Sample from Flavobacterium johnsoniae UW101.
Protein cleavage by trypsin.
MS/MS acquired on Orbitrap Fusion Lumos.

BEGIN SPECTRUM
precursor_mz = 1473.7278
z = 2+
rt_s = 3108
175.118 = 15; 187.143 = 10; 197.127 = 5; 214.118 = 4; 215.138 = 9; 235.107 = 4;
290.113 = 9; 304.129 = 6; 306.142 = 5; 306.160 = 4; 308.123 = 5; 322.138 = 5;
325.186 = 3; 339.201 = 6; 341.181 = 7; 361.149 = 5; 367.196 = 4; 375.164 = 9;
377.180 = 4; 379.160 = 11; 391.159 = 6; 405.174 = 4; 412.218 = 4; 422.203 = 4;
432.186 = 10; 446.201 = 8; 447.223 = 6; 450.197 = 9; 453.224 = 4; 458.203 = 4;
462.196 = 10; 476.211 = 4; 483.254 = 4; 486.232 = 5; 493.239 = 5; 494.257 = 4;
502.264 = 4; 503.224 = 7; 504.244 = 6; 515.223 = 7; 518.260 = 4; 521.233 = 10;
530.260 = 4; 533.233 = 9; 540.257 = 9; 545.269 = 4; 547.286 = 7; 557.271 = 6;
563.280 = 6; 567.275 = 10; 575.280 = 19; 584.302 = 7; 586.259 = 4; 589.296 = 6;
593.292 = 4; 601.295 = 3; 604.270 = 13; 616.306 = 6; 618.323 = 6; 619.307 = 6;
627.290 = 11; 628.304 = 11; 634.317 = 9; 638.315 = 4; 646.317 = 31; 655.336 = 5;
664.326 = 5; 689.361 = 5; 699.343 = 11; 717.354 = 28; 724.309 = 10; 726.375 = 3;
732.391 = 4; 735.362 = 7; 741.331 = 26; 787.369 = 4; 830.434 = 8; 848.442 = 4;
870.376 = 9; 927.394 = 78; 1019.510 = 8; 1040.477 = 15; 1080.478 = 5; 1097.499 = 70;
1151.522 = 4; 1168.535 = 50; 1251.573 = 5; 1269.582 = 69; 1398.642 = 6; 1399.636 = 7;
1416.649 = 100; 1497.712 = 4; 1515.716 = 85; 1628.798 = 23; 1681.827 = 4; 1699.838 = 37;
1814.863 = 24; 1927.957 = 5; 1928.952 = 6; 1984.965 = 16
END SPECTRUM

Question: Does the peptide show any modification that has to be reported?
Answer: The answer is no.

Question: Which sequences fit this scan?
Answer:
- TIGSYAAALNGLDAIVFTAGIGENSSFMR	0.99

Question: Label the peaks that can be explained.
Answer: y13 at 1416.649, y14 at 1515.716, y8 at 927.394, y10 at 1097.499, y12 at 1269.582, y11 at 1168.535, y16 at 1699.838, b7-H2O at 646.317, b8-H2O at 717.354, y6 at 741.331, y17 at 1814.863, y15 at 1628.798, b6-H2O at 575.280, y19 at 1984.965, y9 at 1040.477, y1 at 175.118, y5 at 627.290, internal-GSYA at 379.160, a2 at 187.143, y6-NH3 at 724.309, y4 at 540.257, internal-GSY-H2O at 290.113, y7 at 870.376, b2 at 215.138, b9-H2O at 830.434, b11 at 1019.510, b4-H2O at 341.181, b8 at 735.362, y13-NH3 at 1399.636, y18 iso1 at 1928.952, internal-SYA-H2O at 304.129, y13-H2O at 1398.642, b5-H2O at 504.244, b7 at 664.326, y10-NH3 at 1080.478, y12-H2O at 1251.573, internal-GSY at 308.123, internal-YAA at 306.142, internal-SYA at 322.138, y18 at 1927.957, b2-H2O at 197.127, internal-YA at 235.107, y2 at 306.160, y14-H2O at 1497.712, y16-H2O at 1681.827, internal-YAAA at 377.180, internal-AAA at 214.118, b9 at 848.442, y3 at 453.224, b6 at 593.292

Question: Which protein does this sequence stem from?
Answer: Acetate kinase (ackA, A5FE24), residues 307 to 335.

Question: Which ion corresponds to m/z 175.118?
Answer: m/z 175.118 is assigned as y1, that is, the last residue (R), charge 1+.

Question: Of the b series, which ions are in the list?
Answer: b2, b6, b7, b8, b9 and b11.